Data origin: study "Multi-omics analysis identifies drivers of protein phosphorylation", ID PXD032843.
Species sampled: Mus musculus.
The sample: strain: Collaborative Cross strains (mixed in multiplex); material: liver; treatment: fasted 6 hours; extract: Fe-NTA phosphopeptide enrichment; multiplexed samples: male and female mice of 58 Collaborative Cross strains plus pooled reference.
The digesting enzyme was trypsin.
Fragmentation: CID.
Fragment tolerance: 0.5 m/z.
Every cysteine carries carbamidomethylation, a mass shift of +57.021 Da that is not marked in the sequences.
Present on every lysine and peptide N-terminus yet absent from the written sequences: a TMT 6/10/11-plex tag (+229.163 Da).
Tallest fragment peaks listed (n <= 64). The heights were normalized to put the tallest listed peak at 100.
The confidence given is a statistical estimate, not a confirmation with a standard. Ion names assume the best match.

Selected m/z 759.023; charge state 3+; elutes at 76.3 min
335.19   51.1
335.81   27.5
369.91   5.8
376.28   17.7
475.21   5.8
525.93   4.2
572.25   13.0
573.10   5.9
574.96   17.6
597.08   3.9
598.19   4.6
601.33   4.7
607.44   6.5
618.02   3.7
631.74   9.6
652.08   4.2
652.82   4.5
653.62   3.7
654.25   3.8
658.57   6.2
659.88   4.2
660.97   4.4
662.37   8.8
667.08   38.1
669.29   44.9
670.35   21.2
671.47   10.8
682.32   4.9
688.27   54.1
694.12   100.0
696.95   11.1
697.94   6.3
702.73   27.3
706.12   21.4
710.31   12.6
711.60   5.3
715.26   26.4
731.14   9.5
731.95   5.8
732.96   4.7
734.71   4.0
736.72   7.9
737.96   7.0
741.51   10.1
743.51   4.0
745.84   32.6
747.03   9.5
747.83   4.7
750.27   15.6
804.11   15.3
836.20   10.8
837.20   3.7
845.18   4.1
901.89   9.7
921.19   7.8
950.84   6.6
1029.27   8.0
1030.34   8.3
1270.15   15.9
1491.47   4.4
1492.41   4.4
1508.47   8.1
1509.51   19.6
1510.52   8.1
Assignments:
- 376.28: y_1 +K
- 475.21: y_2 +V
- 572.25: y_3 +P
- 669.29: y_4 +P
- 335.19: y_4^2
- 836.20: y_5 +S[Phospho]
- 574.96: y_8^2 +PSQ
- 731.14: b_5
- 845.18: b_6 +N
- 804.11: b_12^2
- 369.91: y_5-H3PO4^2
- 525.93: y_8-H3PO4^2
- 667.08: y_10-H3PO4^2
- 1029.27: b_8-H3PO4
- 607.44: b_10-H3PO4^2
- 1508.47: b_12-H3PO4
- 901.89: b_15-H3PO4^2
- 573.10: y_3 isotope
- 670.35: y_4 isotope
- 731.95: b_5 isotope
- 837.20: y_5 isotope
Possible peptides:
1) AELGMNDS[Phospho]PSQS[Phospho]PPVK	fairly high
2) AELGMNDSPS[Phospho]QS[Phospho]PPVK	very low
Formula: C85[13C]8H155N21[15N]2O36P2S; Explained intensity: 36%